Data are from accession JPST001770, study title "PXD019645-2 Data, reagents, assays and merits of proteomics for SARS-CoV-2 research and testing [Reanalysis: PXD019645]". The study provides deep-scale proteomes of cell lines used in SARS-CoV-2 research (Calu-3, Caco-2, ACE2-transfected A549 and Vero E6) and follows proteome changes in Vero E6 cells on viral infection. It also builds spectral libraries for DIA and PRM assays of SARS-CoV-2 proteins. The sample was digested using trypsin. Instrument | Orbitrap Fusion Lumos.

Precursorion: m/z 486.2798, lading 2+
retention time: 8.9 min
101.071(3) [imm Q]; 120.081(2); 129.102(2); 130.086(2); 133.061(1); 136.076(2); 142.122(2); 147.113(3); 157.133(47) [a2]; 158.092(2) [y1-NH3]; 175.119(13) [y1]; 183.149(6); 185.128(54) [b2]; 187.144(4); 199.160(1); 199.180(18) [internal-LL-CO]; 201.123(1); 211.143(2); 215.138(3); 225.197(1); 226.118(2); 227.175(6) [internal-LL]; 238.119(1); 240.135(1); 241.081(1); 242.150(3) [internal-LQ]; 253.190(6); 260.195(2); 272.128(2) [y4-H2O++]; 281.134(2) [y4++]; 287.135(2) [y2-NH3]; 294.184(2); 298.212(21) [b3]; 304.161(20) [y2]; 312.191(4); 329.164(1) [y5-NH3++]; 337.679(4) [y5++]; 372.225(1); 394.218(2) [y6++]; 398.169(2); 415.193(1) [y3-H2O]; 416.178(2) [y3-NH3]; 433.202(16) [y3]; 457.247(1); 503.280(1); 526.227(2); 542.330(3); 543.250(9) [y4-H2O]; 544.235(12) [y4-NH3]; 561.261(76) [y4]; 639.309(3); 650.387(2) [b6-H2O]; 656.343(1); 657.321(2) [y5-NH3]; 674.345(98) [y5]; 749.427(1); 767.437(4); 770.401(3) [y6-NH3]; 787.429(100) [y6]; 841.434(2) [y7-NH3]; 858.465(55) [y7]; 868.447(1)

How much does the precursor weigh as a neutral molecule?
Applying (m/z − 1.00728) × 2 yields 970.545 Da.

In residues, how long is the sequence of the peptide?
8 residues long.

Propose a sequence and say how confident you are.
LALLQEER
Probability correct: 99%
Competing matches: none

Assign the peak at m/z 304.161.
The ion observed at m/z 304.161 is y2. It represents the last 2 residues (ER), charge 1+.

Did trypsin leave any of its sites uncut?
Count: 0.